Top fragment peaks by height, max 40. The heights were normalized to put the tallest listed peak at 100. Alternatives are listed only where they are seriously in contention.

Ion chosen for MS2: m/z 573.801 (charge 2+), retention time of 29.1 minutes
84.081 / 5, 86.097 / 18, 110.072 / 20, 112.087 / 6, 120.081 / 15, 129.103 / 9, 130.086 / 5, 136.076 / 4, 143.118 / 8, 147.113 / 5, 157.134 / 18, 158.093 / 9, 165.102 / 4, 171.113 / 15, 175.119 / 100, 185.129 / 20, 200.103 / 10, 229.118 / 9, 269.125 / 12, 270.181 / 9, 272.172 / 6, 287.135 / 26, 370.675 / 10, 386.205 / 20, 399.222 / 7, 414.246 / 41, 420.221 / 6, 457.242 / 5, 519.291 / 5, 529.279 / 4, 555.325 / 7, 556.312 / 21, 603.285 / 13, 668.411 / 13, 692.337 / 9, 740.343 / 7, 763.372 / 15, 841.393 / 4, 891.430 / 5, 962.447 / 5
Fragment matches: 175.119: y1 +R, 414.246: y4 +PAA, 529.279: y5 +D, 692.337: y6 +Y, 763.372: y7 +A, 891.430: y8 +Q, 185.129: b2 +AL, 158.093: y1-NH3, 157.134: a2, 200.103: int(AQ), 86.097: immonium L/I, 112.087: immonium R-NH3, 136.076: immonium Y
Candidate sequences:
1. ALAQAYDPAAR [99%]
Modifications: none
Chemical formula: C50H79N15O16
Calculated mass: 1145.5829 Da
Intensity explained: 49%
Cleavages seen: 7 of 10
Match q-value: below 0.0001
Organism: Frankia alni
Order not shown by the fragments: A1-L2, P8-A10

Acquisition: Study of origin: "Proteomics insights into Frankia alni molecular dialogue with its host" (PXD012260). The sample originates from Frankia alni ACN14a. Sample details: strain: ACN14a. The proteins had been digested by trypsin. These spectra were measured on Q Exactive.